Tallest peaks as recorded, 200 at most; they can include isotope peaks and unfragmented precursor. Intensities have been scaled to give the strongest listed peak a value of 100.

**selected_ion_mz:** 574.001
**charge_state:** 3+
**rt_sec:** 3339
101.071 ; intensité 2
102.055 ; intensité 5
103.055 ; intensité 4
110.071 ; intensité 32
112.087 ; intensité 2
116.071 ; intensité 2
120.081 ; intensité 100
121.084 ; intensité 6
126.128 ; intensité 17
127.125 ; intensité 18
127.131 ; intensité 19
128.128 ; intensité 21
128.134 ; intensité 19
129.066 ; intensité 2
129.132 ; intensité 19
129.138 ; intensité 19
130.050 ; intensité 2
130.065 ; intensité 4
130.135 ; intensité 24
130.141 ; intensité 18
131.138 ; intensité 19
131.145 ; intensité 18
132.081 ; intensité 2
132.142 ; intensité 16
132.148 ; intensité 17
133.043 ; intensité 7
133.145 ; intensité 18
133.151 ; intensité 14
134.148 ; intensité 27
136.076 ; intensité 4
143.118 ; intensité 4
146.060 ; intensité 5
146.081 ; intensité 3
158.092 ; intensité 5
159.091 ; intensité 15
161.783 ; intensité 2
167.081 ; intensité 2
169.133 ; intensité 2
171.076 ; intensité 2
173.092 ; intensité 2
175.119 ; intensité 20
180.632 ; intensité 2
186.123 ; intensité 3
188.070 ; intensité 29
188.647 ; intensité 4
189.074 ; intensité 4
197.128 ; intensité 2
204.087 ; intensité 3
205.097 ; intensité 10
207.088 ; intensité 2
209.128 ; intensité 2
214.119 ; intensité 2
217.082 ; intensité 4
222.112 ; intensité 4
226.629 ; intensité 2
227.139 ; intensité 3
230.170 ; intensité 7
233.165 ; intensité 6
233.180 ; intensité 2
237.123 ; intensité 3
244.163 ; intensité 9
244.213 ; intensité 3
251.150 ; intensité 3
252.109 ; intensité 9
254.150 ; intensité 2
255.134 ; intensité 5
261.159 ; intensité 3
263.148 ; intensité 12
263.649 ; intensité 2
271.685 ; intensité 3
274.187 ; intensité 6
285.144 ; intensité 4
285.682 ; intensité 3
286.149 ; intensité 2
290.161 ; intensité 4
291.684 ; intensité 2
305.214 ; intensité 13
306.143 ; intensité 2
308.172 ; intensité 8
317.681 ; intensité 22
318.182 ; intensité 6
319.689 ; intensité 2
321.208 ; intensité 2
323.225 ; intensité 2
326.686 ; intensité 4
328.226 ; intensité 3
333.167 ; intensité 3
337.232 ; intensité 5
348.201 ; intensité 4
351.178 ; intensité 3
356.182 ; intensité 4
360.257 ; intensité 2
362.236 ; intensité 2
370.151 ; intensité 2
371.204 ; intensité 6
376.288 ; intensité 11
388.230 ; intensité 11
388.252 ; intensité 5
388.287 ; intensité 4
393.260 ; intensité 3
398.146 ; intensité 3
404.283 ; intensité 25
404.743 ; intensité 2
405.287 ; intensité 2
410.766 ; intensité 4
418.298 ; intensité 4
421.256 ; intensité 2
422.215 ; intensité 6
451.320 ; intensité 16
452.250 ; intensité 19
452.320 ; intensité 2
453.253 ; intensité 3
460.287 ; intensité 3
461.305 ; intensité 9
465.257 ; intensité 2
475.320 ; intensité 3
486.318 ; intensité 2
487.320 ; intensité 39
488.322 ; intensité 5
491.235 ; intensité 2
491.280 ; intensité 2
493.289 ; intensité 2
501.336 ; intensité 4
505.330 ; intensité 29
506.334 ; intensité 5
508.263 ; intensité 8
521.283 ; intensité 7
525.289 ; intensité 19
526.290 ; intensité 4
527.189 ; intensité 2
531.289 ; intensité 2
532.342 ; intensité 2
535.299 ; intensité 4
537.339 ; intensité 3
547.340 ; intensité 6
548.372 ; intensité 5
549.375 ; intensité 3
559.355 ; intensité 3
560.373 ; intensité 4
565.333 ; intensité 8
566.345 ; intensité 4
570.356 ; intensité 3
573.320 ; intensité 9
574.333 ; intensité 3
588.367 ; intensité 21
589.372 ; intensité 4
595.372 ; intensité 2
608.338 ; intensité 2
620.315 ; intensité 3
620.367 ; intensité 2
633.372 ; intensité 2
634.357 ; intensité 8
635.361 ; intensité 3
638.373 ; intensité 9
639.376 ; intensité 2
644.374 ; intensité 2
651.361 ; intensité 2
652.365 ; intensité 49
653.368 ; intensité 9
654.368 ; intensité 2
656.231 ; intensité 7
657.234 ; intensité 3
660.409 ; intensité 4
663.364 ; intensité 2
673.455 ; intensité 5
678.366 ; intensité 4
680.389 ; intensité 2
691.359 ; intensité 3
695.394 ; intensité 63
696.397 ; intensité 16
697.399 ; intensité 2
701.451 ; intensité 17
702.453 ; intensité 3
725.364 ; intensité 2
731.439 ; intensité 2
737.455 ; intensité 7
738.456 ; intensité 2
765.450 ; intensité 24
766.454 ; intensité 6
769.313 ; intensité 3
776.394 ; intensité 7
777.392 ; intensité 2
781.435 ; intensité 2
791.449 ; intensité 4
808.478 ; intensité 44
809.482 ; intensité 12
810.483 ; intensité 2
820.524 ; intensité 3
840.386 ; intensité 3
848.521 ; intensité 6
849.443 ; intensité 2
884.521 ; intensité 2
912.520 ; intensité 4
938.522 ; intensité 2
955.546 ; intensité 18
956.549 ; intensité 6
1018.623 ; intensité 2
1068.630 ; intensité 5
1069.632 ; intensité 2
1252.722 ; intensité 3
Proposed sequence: (tmtpro)-VTM(ox)LFLGLHNVR
Conf.: confident, 99%
Elemental formula: C72[13C]7H131N19[15N]2O19S | Monoisotopic mass: 1718.9826 Da | Share of listed intensity explained: 70% | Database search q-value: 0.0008 | From protein: Aspartate--tRNA ligase, cytoplasmic (DARS1, P14868) | Location: 476-487 | Protein's organism: Homo sapiens
Identified fragments: 175.119 y1, 274.187 y2, 388.230 y3, 525.289 y4, 263.148 y4^2, 638.373 y5, 319.689 y5^2, 695.394 y6, 348.201 y6^2, 808.478 y7, 404.743 y7^2, 955.546 y8, 1068.630 y9, 608.338 y10^2, 404.283 b1, 505.330 b2, 652.365 b3, 765.450 b4, 912.520 b5, 158.092 y1-NH3, 371.204 y3-NH3, 508.263 y4-NH3, 678.366 y6-NH3, 791.449 y7-NH3, 938.522 y8-NH3, 1252.722 y11-CH4SO, 487.320 b2-H2O, 588.367 b3-CH4SO, 634.357 b3-H2O, 701.451 b4-CH4SO, 848.521 b5-CH4SO, 1018.623 b7-CH4SO, 376.288 a1, 737.455 a4, 884.521 a5, 186.123 internal NV-CO, 214.119 internal NV, 233.165 internal LF-CO, 251.150 internal LH, 252.109 internal HN, 261.159 internal LF, 308.172 internal GLH, 318.182 internal FLG, 351.178 internal HNV, 421.256 internal LGLH, 422.215 internal GLHN, 521.283 internal M(ox)LFL, 110.071 immonium H, 112.087 immonium R-NH3, 120.081 immonium F, 305.214 tag ion, 126.128 tag reporter, 127.125 tag reporter, 127.131 tag reporter, 128.128 tag reporter, 128.134 tag reporter, 129.132 tag reporter, 129.138 tag reporter, 130.135 tag reporter, 130.141 tag reporter, 131.138 tag reporter, 131.145 tag reporter, 132.142 tag reporter, 132.148 tag reporter, 133.145 tag reporter, 133.151 tag reporter, 134.148 tag reporter, 121.084 immonium F isotope, 263.649 y4^2 isotope, 405.287 b1 isotope, 488.322 b2-H2O isotope, 506.334 b2 isotope, 526.290 y4 isotope, 589.372 b3-CH4SO isotope, 635.361 b3-H2O isotope, 639.376 y5 isotope, 653.368 b3 isotope, 654.368 b3 2nd isotope, 696.397 y6 isotope, 697.399 y6 2nd isotope, 702.453 b4-CH4SO isotope, 738.456 a4 isotope, 766.454 b4 isotope, 809.482 y7 isotope, 810.483 y7 2nd isotope, 956.549 y8 isotope, 1069.632 y9 isotope

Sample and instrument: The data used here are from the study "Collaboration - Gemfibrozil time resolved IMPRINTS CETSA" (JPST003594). This sample is of Homo sapiens origin. The sample: strain: PC3; fraction: 5. Peptides were produced with trypsin as the protease. The measurements used Q Exactive as the mass spectrometer and HCD for fragmentation.